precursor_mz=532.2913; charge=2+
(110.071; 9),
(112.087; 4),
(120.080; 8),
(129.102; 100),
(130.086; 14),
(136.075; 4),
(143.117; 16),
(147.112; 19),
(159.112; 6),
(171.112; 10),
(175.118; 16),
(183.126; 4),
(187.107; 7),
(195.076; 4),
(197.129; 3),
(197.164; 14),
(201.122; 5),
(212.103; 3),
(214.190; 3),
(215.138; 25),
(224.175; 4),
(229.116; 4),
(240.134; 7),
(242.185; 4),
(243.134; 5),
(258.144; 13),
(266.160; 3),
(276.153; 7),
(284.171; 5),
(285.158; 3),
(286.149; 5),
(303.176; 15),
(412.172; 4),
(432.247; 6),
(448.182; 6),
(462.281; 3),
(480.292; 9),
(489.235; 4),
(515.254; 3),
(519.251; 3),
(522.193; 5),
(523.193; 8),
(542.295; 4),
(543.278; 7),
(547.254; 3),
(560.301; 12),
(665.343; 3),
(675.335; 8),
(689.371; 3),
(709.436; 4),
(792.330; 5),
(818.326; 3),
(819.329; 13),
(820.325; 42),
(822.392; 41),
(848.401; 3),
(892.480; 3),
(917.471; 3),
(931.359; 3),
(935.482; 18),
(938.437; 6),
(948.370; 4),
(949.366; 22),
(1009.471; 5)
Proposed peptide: KIFDQGVEK, probability 0.99
Modified residues: none
Formula: C48H78N12O15
Precursor mass error: -2.7 ppm
Matched intensity: 45%
Order not shown by the fragments: none
Ion assignments: 129.102 is y1-18, 822.392 is y7, 147.112 is y1, 935.482 is y8, 130.086 is y1-17, 258.144 is y2-18, 560.301 is y5, 120.080 is Imm-F, 675.335 is y6, 543.278 is y5-17, 276.153 is y2, 432.247 is y4, 448.182 is FDQG internal, 242.185 is b2, 542.295 is y5-18, 224.175 is b2-18, 689.371 is b6, 214.190 is a2, 917.471 is b8

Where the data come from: The peptides result from digestion with trypsin. Acquisition details: instrument Orbitrap Exploris 480, fragmentation HCD.